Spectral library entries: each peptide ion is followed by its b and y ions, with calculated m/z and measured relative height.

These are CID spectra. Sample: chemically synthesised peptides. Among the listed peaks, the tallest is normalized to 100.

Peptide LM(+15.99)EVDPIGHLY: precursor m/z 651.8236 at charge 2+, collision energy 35
182.081:1% [y1]
261.127:30% [b2]
295.165:8% [y2]
350.195:1% [y6^2]
390.169:27% [b3]
407.708:1% [y7^2]
432.224:8% [y3]
457.243:2% [y8^2]
489.238:61% [b4]
489.246:61% [y4]
504.745:41% [b9^2]
561.287:47% [b10^2]
595.282:25% [y10^2]
602.330:5% [y5]
604.265:58% [b5]
699.382:97% [y6]
701.317:2% [b6]
814.401:100% [b7]
814.409:100% [y7]
871.423:6% [b8]
913.478:34% [y8]
1008.482:10% [b9]
1042.520:86% [y9]
1121.566:4% [b10]
1189.556:2% [y10]

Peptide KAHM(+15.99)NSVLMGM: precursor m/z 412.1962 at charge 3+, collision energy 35
150.058:9% [y1]
169.103:1% [b3^2]
200.139:1% [b2]
207.080:17% [y2]
337.198:1% [b3]
338.120:5% [y3]
343.158:1% [b6^2]
392.692:3% [b7^2]
449.234:21% [b8^2]
451.204:1% [y4]
484.234:1% [b4]
514.754:51% [b9^2]
518.225:1% [y9^2]
543.265:100% [b10^2]
550.273:1% [y5]
598.277:3% [b5]
637.305:1% [y6]
685.309:1% [b6]
751.348:1% [y7]
784.377:1% [b7]
897.461:1% [b8]
898.383:1% [y8]

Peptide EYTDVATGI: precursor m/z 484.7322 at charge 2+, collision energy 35
189.123:71% [y2]
290.171:83% [y3]
293.113:9% [b2]
361.208:69% [y4]
394.161:16% [b3]
460.277:100% [y5]
509.188:47% [b4]
575.304:11% [y6]
608.256:36% [b5]
676.351:4% [y7]
679.293:50% [b6]
780.341:73% [b7]
837.362:55% [b8]
839.415:4% [y8]

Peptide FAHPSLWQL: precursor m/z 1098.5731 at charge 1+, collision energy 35
356.172:5% [b3]
446.240:6% [y3]
453.224:1% [b4]
540.257:5% [b5]
559.324:1% [y4]
646.356:4% [y5]
653.341:27% [b6]
743.409:100% [y6]
839.420:75% [b7]
880.468:37% [y7]
951.505:2% [y8]
967.478:79% [b8]

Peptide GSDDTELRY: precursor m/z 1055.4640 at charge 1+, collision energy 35
338.182:2% [y2]
375.115:1% [b4]
451.266:40% [y3]
476.162:1% [b5]
580.309:3% [y4]
605.205:3% [b6]
681.357:100% [y5]
718.289:3% [b7]
796.384:85% [y6]
874.390:25% [b8]
911.411:6% [y7]
998.443:1% [y8]

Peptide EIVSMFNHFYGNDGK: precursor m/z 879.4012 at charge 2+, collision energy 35
319.161:6% [y3]
342.202:5% [b3]
429.234:7% [b4]
433.204:5% [y4]
469.212:2% [y8^2]
490.226:43% [y5]
526.233:3% [y9^2]
553.260:1% [b9^2]
560.275:5% [b5]
599.767:6% [y10^2]
653.289:59% [y6]
663.303:3% [b11^2]
665.288:21% [y11^2]
707.343:7% [b6]
708.804:100% [y12^2]
720.324:3% [b12^2]
758.338:100% [y13^2]
800.357:61% [y7]
806.348:3% [b14^2]
814.880:23% [y14^2]
821.386:5% [b7]
937.416:48% [y8]
958.445:32% [b8]
1051.459:60% [y9]
1105.514:29% [b9]
1198.528:73% [y10]
1268.577:46% [b10]
1325.598:8% [b11]
1329.568:22% [y11]
1416.600:37% [y12]
1439.641:8% [b12]
1515.669:11% [y13]
1554.668:50% [b13]
1611.690:11% [b14]

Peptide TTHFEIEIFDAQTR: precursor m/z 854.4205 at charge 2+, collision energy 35
276.167:1% [y2]
340.162:8% [b3]
404.225:3% [y3]
425.725:1% [y7^2]
475.262:33% [y4]
486.245:1% [b8^2]
487.230:10% [b4]
490.246:1% [y8^2]
590.289:23% [y5]
611.309:2% [y10^2]
616.273:24% [b5]
617.293:3% [b10^2]
684.843:4% [y11^2]
729.357:30% [b6]
737.358:47% [y6]
753.373:100% [y12^2]
850.442:1% [y7]
858.399:4% [b7]
971.483:31% [b8]
979.484:51% [y8]
1092.568:43% [y9]
1118.552:14% [b9]
1221.611:43% [y10]
1233.579:19% [b10]
1304.616:6% [b11]
1368.679:28% [y11]
1432.674:5% [b12]
1505.738:3% [y12]
1533.722:3% [b13]

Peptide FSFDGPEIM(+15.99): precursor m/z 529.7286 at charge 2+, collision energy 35
166.053:27% [y1]
235.108:5% [b2]
279.137:41% [y2]
382.176:11% [b3]
408.180:10% [y3]
497.203:100% [b4]
505.233:44% [y4]
554.225:26% [b5]
562.254:39% [y5]
651.277:18% [b6]
677.281:16% [y6]
780.320:41% [b7]
824.349:5% [y7]
893.404:53% [b8]
911.382:3% [y8]

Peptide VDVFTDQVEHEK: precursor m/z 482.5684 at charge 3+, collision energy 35
138.581:1% [y2^2]
271.632:6% [y4^2]
461.239:79% [b4]
566.767:18% [y9^2]
585.775:19% [b10^2]
641.325:100% [y5]
650.296:26% [b11^2]
677.314:27% [b6]
769.384:55% [y6]
805.373:32% [b7]
884.411:36% [y7]
904.441:4% [b8]
985.458:49% [y8]
1033.484:3% [b9]
1132.527:6% [y9]
1170.543:1% [b10]

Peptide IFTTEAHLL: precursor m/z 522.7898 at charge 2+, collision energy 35
227.145:1% [y4^2]
245.186:2% [y2]
261.160:35% [b2]
291.666:1% [y5^2]
342.190:1% [y6^2]
362.207:8% [b3]
382.245:3% [y3]
392.714:3% [y7^2]
400.701:1% [b7^2]
453.282:13% [y4]
457.243:14% [b8^2]
463.255:1% [b4]
466.248:3% [y8^2]
582.325:5% [y5]
592.298:7% [b5]
663.335:1% [b6]
683.372:14% [y6]
784.420:100% [y7]
800.394:3% [b7]
913.478:3% [b8]
931.488:5% [y8]

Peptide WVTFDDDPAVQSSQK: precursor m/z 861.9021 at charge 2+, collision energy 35
275.171:1% [y2]
286.155:9% [b2]
362.203:6% [y3]
387.203:9% [b3]
422.730:1% [y8^2]
449.235:26% [y4]
480.243:1% [y9^2]
534.271:2% [b4]
537.757:1% [y10^2]
577.294:47% [y5]
595.270:3% [y11^2]
649.298:11% [b5]
668.804:3% [y12^2]
676.362:15% [y6]
719.328:51% [y13^2]
747.400:6% [y7]
764.325:13% [b6]
768.862:3% [y14^2]
844.452:100% [y8]
879.352:26% [b7]
959.479:29% [y9]
976.405:1% [b8]
1047.442:9% [b9]
1074.506:31% [y10]
1146.510:29% [b10]
1189.533:44% [y11]
1274.569:16% [b11]
1336.602:33% [y12]
1361.601:3% [b12]
1437.649:68% [y13]
1448.633:2% [b13]
1536.718:1% [y14]
1576.691:3% [b14]

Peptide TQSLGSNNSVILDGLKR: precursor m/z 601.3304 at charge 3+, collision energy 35
175.119:1% [y1]
208.653:1% [y3^2]
230.114:8% [b2]
237.163:1% [y4^2]
294.677:1% [y5^2]
303.214:1% [y2]
317.146:2% [b3]
351.219:1% [y6^2]
407.761:1% [y7^2]
416.298:1% [y3]
430.230:1% [b4]
457.295:1% [y8^2]
473.319:1% [y4]
487.251:1% [b5]
500.811:1% [y9^2]
557.833:1% [y10^2]
574.283:1% [b6]
588.346:1% [y5]
614.854:1% [y11^2]
658.370:4% [y12^2]
686.881:29% [y13^2]
688.326:1% [b7]
701.430:1% [y6]
743.423:19% [y14^2]
786.939:100% [y15^2]
802.369:1% [b8]
814.436:1% [b16^2]
814.515:1% [y7]
850.968:1% [y16^2]
889.401:1% [b9]
913.583:1% [y8]
988.469:1% [b10]
1000.615:1% [y9]
1101.553:1% [b11]
1114.658:1% [y10]
1329.664:1% [b13]
1372.754:1% [y13]

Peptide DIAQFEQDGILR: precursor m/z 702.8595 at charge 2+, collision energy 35
229.118:11% [b2]
288.203:25% [y2]
300.155:10% [b3]
351.201:1% [y6^2]
401.287:7% [y3]
428.214:13% [b4]
458.309:27% [y4]
489.256:3% [y8^2]
553.285:37% [y9^2]
573.336:25% [y5]
575.282:20% [b5]
588.804:100% [y10^2]
645.346:7% [y11^2]
830.437:62% [y7]
832.384:11% [b7]
947.411:9% [b8]
977.505:90% [y8]
1004.432:4% [b9]
1105.564:17% [y9]
1117.516:22% [b10]
1176.601:14% [y10]
1230.600:11% [b11]